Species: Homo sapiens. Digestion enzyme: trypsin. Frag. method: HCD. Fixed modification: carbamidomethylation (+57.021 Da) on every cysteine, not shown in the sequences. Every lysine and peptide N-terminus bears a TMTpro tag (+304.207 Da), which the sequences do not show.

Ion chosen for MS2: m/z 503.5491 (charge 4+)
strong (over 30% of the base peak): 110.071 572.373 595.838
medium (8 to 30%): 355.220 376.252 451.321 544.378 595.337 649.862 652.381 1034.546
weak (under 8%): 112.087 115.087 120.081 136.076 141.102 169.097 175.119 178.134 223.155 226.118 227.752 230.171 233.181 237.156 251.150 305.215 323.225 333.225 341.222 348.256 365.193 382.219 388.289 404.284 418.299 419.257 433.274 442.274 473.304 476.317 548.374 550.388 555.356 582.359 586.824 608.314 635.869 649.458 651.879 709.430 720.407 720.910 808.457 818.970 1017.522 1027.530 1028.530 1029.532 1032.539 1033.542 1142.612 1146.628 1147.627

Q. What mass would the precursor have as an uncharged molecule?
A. The expression (m/z − 1.00728) × 4 evaluates to 2010.167 Da.

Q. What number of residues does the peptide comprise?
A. Length: 12 residues.

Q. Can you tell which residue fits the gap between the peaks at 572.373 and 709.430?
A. They sit 137.057 apart, and that matches histidine (H) (residue mass 137.059).

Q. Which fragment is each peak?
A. [(451.321, "y(1)"), (582.359, "y(2)"), (808.457, "y(4)"), (595.337, "y(7)++"), (651.879, "y(8)++"), (720.407, "y(9)++"), (376.252, "b(1)"), (473.304, "b(2)"), (572.373, "b(3)"), (709.430, "b(4)"), (355.220, "b(4)++"), (586.824, "y(7)-NH3++"), (348.256, "a(1)"), (544.378, "a(3)"), (223.155, "internal HL-CO"), (226.118, "internal PQ"), (251.150, "internal HL"), (382.219, "internal PQR"), (608.314, "internal PQRPE"), (110.071, "imm. H"), (112.087, "imm. R-NH3"), (305.215, "cleaved tag")]

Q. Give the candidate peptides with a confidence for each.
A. APVHLPQRPEMK
Probability: 99%

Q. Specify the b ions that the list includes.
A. b1, b2, b3 and b4.

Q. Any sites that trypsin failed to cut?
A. There are none.

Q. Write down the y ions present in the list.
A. y1, y2, y4, y7, y8 and y9.